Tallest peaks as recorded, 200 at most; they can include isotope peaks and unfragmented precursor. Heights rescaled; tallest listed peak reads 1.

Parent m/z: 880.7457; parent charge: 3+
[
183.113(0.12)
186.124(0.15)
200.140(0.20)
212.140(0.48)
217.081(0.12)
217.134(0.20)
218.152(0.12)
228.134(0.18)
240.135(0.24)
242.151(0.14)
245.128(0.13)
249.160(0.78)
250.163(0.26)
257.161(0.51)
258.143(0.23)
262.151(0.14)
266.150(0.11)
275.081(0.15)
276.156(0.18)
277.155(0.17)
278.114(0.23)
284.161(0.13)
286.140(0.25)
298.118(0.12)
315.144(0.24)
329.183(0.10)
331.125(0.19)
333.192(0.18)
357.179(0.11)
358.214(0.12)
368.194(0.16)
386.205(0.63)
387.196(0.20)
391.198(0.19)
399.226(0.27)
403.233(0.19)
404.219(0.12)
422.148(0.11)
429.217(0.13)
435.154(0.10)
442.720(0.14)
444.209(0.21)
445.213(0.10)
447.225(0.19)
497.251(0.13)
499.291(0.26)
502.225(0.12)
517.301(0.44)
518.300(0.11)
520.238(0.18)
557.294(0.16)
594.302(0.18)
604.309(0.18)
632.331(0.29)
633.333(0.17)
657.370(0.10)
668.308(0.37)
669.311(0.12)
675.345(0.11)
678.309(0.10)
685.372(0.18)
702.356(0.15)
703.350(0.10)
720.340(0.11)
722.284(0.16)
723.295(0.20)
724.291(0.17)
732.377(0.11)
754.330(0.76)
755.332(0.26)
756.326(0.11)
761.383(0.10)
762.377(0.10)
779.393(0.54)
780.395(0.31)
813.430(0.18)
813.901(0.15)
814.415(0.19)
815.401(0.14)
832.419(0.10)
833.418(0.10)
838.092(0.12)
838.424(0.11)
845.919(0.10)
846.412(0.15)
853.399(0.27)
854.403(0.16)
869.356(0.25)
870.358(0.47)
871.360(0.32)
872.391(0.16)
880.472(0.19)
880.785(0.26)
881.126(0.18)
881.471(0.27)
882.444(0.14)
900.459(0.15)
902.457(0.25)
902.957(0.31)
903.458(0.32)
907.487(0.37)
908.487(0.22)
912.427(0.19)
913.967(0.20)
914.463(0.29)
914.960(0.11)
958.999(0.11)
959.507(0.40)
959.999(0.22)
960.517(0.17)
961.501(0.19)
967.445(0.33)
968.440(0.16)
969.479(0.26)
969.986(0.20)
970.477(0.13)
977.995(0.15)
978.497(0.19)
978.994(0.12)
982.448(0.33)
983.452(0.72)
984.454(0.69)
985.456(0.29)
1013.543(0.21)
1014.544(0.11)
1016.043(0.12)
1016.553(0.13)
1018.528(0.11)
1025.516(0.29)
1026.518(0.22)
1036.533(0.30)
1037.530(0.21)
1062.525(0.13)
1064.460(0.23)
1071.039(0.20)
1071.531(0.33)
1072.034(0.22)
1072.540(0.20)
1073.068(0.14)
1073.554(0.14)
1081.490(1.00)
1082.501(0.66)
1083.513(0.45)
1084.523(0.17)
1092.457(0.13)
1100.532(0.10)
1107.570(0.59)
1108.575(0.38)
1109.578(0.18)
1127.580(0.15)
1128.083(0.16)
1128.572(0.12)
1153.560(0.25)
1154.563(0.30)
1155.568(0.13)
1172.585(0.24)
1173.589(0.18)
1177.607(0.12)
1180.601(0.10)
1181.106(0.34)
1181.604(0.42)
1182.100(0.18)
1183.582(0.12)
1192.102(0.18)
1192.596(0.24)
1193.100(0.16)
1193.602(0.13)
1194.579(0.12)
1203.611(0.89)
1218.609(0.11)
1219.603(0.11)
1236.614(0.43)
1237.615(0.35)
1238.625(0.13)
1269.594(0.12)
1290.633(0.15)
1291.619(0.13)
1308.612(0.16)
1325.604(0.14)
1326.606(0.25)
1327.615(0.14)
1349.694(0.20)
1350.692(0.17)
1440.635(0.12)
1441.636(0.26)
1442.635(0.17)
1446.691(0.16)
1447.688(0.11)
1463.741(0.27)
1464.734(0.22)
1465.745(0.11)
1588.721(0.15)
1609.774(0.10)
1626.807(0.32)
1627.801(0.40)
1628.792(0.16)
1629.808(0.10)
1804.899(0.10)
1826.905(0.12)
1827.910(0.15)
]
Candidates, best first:
1) [Carbamidomethyl]-KFSTM[Oxidation]PFLFC[Carbamidomethyl]NINNVC[Carbamidomethyl]NFASR (prob. 60%)
2) K[Carbamidomethyl]FSTM[Oxidation]PFLFC[Carbamidomethyl]NINNVC[Carbamidomethyl]NFASR (prob. 25%)
The peaks do not settle the modification site.
Annotated peaks (top candidate): 186.124 [b1], 245.128 [y2-NH3], 262.151 [y2], 333.192 [b2], 594.302 [y5], 604.309 [b5-CH4SO], 668.308 [b5], 669.311 [b5 iso1], 754.330 [y6], 755.332 [y6 iso1], 853.399 [y7], 854.403 [y7 iso1], 912.427 [b7], 967.445 [y8], 1025.516 [b8], 1026.518 [b8 iso1], 1064.460 [y9-NH3], 1081.490 [y9], 1082.501 [y9 iso1], 1083.513 [y9 iso2], 1084.523 [y9 iso3], 1154.563 [b9-H2O], 1155.568 [b9-H2O iso1], 1172.585 [b9], 1173.589 [b9 iso1], 1194.579 [y10], 1308.612 [y11]

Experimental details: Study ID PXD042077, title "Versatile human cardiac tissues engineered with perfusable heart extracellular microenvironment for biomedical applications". The sample comes from Sus scrofa domesticus. Sample details: material: decellularized heart extracellular matrix hydrogel. Proteolysis: trypsin. Spectra were acquired by HCD fragmentation; the instrument was Q Exactive HF.